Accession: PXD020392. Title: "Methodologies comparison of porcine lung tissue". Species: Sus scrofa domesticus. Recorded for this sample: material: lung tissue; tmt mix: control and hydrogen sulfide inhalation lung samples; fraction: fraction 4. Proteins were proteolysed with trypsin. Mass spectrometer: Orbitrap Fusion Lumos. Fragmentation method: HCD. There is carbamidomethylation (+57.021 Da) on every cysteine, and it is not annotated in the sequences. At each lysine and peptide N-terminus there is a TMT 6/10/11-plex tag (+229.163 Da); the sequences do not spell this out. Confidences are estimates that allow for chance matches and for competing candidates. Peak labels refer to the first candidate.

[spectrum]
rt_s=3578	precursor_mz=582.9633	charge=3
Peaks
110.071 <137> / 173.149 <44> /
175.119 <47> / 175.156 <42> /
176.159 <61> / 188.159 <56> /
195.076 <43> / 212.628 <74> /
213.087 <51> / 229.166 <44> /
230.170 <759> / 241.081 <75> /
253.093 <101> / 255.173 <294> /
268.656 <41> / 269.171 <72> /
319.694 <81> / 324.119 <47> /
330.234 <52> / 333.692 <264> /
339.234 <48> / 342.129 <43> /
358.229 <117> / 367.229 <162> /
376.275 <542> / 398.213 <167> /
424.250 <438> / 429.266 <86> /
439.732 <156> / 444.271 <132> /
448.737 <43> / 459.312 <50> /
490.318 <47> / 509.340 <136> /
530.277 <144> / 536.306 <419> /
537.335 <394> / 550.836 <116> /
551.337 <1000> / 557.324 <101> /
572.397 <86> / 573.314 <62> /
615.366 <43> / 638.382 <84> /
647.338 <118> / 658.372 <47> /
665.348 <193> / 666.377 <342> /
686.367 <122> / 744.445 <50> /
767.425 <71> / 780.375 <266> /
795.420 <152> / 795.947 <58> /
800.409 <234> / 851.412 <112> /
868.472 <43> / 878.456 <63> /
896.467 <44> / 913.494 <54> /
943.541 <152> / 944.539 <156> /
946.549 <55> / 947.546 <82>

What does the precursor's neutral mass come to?
Taking the proton mass 1.00728 off the m/z and then multiplying by 3 gives 1745.868 Da.

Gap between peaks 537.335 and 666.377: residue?
Observed 129.042, residue mass 129.043, matched to glutamate (E).

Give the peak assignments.
imm. H = 110.071; b2^2 = 212.628; whole tag = 230.170; y2^2 = 268.656; b3^2 = 269.171; b4^2 = 333.692; a1 = 339.234; b1 = 367.229; y1 = 376.275; b5^2 = 398.213; b2 = 424.250; b6-18^2 = 439.732; b6^2 = 448.737; a3 = 509.340; y2 = 536.306; b3 = 537.335; a4 = 638.382; y3-18 = 647.338; y3 = 665.348; b4 = 666.377; a5 = 767.425; y4 = 780.375; b5 = 795.420; y5 = 851.412; a6 = 868.472; b6-18 = 878.456; b6 = 896.467

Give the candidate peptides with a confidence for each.
HGLEETADECK
Assignment confidence: almost certain

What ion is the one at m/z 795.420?
Identity of m/z 795.420: b5 - the first 5 residues (HGLEE), charge 1+.

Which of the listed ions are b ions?
b1, b2, b3, b4, b5 and b6.

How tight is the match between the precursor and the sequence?
The m/z calculates to 582.9626, so the error is +1.2 ppm.